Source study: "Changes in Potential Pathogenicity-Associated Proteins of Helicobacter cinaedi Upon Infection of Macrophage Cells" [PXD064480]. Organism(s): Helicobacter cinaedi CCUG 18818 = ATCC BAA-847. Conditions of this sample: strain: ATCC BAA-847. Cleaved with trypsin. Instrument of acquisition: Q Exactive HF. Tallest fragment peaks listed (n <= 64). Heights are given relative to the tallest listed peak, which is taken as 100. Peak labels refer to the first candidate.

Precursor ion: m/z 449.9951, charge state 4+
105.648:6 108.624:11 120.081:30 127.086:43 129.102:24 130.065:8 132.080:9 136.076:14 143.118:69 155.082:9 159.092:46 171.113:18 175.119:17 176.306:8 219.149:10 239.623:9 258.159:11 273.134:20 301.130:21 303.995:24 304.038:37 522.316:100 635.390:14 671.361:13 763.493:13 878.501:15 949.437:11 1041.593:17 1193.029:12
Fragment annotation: {"175.119": "y1", "522.316": "y4", "635.390": "y5", "763.493": "y6", "1041.593": "y8", "671.361": "y10++", "171.113": "b2", "143.118": "a2", "273.134": "WN-CO internal", "301.130": "WN internal", "136.076": "imm(Y)", "159.092": "imm(W)"}
Match: AVVWNWYDKIPLHR
How sure: confident, 99%
PTMs: none
Molecular formula: C87H125N23O19
Monoisotopic mass: 1795.9522 Da
Error: -0.5 ppm
Bond coverage: 7 of 13
Residues the ladder does not order: A1-V2, V3-W4, N5-W6, Y7-D8, P11-H13